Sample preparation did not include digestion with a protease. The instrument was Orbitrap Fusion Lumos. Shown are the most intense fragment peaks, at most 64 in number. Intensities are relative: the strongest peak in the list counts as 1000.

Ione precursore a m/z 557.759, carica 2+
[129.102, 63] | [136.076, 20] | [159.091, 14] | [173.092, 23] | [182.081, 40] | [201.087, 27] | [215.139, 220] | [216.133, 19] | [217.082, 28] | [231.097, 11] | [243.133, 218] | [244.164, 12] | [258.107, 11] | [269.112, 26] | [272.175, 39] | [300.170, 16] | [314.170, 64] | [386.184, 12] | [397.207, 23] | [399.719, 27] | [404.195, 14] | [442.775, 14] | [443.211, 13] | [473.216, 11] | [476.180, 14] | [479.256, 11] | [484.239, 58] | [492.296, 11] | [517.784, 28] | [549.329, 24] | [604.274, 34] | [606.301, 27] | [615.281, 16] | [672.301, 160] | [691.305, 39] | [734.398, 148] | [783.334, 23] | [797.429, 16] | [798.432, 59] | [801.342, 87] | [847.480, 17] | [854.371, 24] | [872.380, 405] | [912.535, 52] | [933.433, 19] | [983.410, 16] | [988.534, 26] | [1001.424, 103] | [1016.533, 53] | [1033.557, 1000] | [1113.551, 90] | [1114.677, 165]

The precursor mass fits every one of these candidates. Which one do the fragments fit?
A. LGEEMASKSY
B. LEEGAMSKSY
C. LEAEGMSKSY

The peptide is LEAEGMSKSY (C).

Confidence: 99%
Annotated peaks:
182.081 → y1
269.112 → y2
397.207 → y3
484.239 → y4
615.281 → y5
672.301 → y6
801.342 → y7
872.380 → y8
1001.424 → y9
243.133 → b2
314.170 → b3
443.211 → b4
933.433 → b9
783.334 → y7-18
854.371 → y8-18
983.410 → y9-18
215.139 → a2
173.092 → internal-EA-28
201.087 → internal-EA
216.133 → internal-SK
258.107 → internal-AEG
404.195 → internal-GMSK
136.076 → imm Y